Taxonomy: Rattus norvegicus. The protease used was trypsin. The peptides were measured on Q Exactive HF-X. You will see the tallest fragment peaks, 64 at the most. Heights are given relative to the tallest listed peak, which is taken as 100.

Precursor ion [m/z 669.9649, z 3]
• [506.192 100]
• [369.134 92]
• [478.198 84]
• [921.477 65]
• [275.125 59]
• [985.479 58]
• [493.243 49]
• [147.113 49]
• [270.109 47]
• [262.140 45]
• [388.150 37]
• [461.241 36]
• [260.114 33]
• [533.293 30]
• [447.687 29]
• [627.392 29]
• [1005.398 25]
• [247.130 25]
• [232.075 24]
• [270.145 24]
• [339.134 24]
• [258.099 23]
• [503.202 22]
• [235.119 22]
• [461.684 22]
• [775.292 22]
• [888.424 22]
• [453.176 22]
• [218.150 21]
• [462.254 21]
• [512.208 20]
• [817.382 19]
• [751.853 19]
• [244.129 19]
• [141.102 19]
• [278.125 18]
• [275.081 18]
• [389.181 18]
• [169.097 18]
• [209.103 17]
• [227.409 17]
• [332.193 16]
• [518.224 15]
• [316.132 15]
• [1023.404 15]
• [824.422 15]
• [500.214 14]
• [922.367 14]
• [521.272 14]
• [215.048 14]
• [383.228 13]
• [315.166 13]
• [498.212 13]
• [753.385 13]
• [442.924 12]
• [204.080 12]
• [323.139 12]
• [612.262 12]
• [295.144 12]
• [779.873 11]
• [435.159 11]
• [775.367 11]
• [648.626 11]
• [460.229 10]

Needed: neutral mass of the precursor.
Neutral mass = 3 × (m/z − 1.00728) = 2006.873 Da.

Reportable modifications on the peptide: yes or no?
Yes, the peptide has carbamidomethylation on C2 and oxidation on M12.

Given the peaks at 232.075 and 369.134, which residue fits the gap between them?
A gap of 137.059 fits histidine (H), residue mass 137.059.

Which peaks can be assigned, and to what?
ion	m/z
int(PA-CO)	141.102
y1+	147.113
int(PA)	169.097
a2+	204.080
int(HA)	209.103
b2+	232.075
int(HP)	235.119
y2-H2O+	244.129
int(HH-CO)	247.130
y2+	262.140
int(PGD)	270.109
int(TPA)	270.145
int(HH)	275.125
int(PAM(ox))	316.132
b3+	369.134
b7++	388.150
int(C(cam)HH)	435.159
y9-CH4SO++	461.241
b8++	461.684
y4+	462.254
a4+	478.198
y9++	493.243
b9-H2O++	503.202
b4+	506.192
b9++	512.208
int(PGDFT)	518.224
y5+	533.293
y14++	751.853
y7-CH4SO+	753.385
b7+	775.292
y7+	817.382
y8-CH4SO+	824.422
y8+	888.424
y9-CH4SO+	921.477
b8+	922.367
y9+	985.479
b9-H2O+	1005.398
b9+	1023.404

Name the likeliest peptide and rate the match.
AC(cam)HHPGDFTPAM(ox)HASLDK
Conf.: fairly high, 90%
Other possibilities: AC(cam)HHPGDFTPAMH(ox)ASLDK (very low, 10%)
Same sequence; the site is what is uncertain.

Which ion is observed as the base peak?
m/z 506.192 corresponds to b4+, i.e. the first 4 residues (ACHH), charge 1+.

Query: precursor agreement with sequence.
Compared with the calculated m/z (669.9648), the error amounts to +0.1 ppm.